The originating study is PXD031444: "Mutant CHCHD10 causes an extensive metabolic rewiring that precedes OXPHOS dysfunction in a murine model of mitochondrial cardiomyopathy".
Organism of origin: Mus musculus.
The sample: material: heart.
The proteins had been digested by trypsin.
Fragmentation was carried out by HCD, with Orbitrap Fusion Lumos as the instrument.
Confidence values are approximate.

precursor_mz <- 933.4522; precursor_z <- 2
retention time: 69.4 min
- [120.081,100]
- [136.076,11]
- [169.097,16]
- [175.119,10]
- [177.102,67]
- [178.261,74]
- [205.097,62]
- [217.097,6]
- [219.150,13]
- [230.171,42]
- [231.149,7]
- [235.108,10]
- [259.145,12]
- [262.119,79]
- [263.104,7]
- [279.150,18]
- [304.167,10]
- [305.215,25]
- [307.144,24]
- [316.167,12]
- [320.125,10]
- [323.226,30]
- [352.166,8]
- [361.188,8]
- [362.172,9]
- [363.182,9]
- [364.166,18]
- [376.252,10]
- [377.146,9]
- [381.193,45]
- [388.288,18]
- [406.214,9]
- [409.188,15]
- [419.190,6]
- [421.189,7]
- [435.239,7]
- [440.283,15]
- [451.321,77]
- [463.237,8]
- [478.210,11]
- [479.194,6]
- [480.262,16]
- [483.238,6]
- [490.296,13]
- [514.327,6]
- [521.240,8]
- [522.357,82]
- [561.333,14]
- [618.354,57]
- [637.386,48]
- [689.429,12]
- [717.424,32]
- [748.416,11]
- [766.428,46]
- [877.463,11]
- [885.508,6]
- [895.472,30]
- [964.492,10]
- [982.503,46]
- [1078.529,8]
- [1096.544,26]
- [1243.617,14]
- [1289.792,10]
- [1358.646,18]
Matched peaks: 451.321 y1 +K[TMTpro], 522.357 y2 +A, 637.386 y3 +D, 766.428 y4 +E, 895.472 y5 +E, 982.503 y6 +S, 1096.544 y7 +N, 1243.617 y8 +F, 1358.646 y9 +D, 205.097 b2 +GF, 262.119 b3 +G, 409.188 b4 +F, 748.416 y4-H2O, 877.463 y5-H2O, 964.492 y6-H2O, 1078.529 y7-H2O, 177.102 a2, 381.193 a4, 235.108 int. DF-CO, 263.104 int. DF, 304.167 int. GFV, 352.166 int. FGF, 362.172 int. FVD, 377.146 int. DFN, 419.190 int. GFVD, 120.081 immonium F, 305.215 intact tag
Top candidate: GFGFVDFNSEEDAK[TMTpro]
Estimated confidence: almost certain
Mods: a TMTpro tag on K14; Chemical formula: C78[13C]7H121N17[15N]2O28; Calculated mass: 1864.8804 Da; Precursor mass error: +5.1 ppm; Share of listed intensity explained: 60%; Bond coverage: 12 of 13; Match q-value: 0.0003; Protein's organism: Mus musculus; Observed mass: 1864.890 Da